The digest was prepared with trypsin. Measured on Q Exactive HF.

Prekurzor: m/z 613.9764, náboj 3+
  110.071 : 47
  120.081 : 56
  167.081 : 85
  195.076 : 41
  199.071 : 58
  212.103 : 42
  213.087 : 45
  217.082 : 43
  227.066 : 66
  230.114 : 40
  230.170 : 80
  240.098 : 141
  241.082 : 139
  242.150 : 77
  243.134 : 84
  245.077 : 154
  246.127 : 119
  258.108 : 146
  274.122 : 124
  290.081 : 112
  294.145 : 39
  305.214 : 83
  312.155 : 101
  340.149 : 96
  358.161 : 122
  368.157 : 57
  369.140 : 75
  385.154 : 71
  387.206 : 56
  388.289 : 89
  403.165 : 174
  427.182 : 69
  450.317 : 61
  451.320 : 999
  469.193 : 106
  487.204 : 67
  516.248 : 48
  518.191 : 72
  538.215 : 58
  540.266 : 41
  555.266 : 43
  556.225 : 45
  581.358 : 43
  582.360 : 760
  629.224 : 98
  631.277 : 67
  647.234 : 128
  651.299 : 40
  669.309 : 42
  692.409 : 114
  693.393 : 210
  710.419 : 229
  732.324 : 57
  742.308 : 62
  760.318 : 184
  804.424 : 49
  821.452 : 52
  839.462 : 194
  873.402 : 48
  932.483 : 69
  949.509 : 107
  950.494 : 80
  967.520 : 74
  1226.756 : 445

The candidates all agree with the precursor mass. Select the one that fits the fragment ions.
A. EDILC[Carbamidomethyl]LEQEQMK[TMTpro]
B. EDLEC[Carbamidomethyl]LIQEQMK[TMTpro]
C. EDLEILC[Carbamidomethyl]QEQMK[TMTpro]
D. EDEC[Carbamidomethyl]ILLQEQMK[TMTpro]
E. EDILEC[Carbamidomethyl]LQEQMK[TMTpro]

B = EDLEC[Carbamidomethyl]LIQEQMK[TMTpro]. Matched b and y ions: 9 for A, 11 for B, 9 for C, 9 for D and 9 for E.

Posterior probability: 99%
Annotated peaks:
* 217.082 = a2
* 227.066 = b2-H2O
* 230.114 = internal QE-CO
* 240.098 = internal QE-H2O
* 242.150 = internal IQ
* 243.134 = internal LE
* 245.077 = b2
* 246.127 = internal C[Carbamidomethyl]L-CO
* 258.108 = internal QE
* 274.122 = internal C[Carbamidomethyl]L
* 290.081 = internal EC[Carbamidomethyl]
* 305.214 = whole tag
* 340.149 = b3-H2O
* 358.161 = b3
* 385.154 = internal LEC[Carbamidomethyl]-H2O
* 387.206 = internal C[Carbamidomethyl]LI
* 403.165 = internal LEC[Carbamidomethyl]
* 451.320 = y1
* 469.193 = b4-H2O
* 487.204 = b4
* 516.248 = internal LEC[Carbamidomethyl]L
* 518.191 = internal DLEC[Carbamidomethyl]
* 582.360 = y2
* 629.224 = b5-H2O
* 647.234 = b5
* 692.409 = y3-H2O
* 693.393 = y3-NH3
* 710.419 = y3
* 732.324 = a6
* 742.308 = b6-H2O
* 760.318 = b6
* 821.452 = y4-H2O
* 839.462 = y4
* 873.402 = b7
* 949.509 = y5-H2O
* 950.494 = y5-NH3
* 967.520 = y5